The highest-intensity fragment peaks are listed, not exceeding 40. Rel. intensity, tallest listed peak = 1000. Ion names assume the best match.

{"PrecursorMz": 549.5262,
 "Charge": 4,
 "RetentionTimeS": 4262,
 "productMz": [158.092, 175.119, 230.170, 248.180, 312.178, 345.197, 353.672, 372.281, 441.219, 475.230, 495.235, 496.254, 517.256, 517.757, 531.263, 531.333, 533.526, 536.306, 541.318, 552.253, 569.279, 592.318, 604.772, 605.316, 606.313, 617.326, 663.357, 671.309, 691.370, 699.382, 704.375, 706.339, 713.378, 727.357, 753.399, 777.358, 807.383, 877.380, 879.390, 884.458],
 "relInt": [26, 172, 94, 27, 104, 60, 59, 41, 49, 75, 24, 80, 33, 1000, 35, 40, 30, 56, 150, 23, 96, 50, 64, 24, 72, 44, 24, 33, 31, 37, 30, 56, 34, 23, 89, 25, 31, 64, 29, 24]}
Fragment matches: 175.119 [y1] | 312.178 [y2] | 441.219 [y3] | 569.279 [y4] | 706.339 [y5] | 353.672 [y5^2] | 807.383 [y6] | 605.316 [b3] | 158.092 [y1-NH3] | 552.253 [y4-NH3] | 541.318 [b3-CH4SO] | 533.526 [precursor-CH4SO^4] | 230.170 [whole tag]
Assignment: [TMT6plex]-M[Oxidation]IDERQQELTHQEHR, high
Modifications: a TMT 6/10/11-plex tag on the N-terminus and oxidation on M1; Elemental formula: C87[13C]4H148N29[15N]O31S; Intensity explained: 30%; Bond coverage: 7 of 14; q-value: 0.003

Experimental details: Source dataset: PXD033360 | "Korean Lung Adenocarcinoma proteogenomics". The sample under study is from Homo sapiens. Experimental condition: material: lung tissue; clinical group: never-smoker lung adenocarcinoma without EGFR or ALK alteration; extract: tryptic peptides, high-pH reversed-phase fraction, global proteome; fraction: 10. The protease here was trypsin. Instrument: Q Exactive (fragmentation by HCD).